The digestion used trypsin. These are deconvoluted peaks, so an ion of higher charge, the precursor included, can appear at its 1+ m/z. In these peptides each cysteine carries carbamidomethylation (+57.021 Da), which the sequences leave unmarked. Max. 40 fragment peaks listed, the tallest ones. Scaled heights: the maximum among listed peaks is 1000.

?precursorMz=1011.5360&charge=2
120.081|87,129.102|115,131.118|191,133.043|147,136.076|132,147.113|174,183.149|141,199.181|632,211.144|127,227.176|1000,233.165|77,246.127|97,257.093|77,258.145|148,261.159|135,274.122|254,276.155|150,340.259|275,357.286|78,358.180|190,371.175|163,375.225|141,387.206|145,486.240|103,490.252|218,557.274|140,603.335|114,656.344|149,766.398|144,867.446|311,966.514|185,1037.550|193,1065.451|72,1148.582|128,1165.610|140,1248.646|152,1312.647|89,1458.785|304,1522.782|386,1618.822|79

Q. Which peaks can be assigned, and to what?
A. 147.11 = y1, 276.16 = y2, 375.23 = y3, 490.25 = y4, 603.34 = y5, 766.40 = y6, 867.45 = y7, 966.51 = y8, 1037.55 = y9, 1165.61 = y10, 1312.65 = y11, 1522.78 = y13, 227.18 = b2, 340.26 = b3, 129.10 = y1-H2O, 258.15 = y2-H2O, 1148.58 = y10-NH3, 1248.65 = y11-CH4SO, 1458.79 = y13-CH4SO, 1618.82 = y14-CH4SO, 199.18 = a2, 183.15 = int PL-CO, 211.14 = int PL, 246.13 = int LC-CO, 274.12 = int LC, 358.18 = int PLM[+15.9949], 371.18 = int LCP, 387.21 = int ILC, 486.24 = int PLM[+15.9949]Q, 557.27 = int PLM[+15.9949]QA, 656.34 = int PLM[+15.9949]QAV, 133.04 = imm(C(cam)), 136.08 = imm(Y)

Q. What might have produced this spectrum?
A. IILCPLM[+15.9949]QAVTYIDVEK
Posterior probability: 99%

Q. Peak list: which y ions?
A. y1, y2, y3, y4, y5, y6, y7, y8, y9, y10, y11 and y13.

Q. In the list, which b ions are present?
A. b2 and b3.

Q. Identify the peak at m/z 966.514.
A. m/z 966.514: y8, the last 8 residues (VTYIDVEK), charge 1+.

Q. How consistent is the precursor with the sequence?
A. The calculated m/z is 1011.5361, so the error is -0.1 ppm.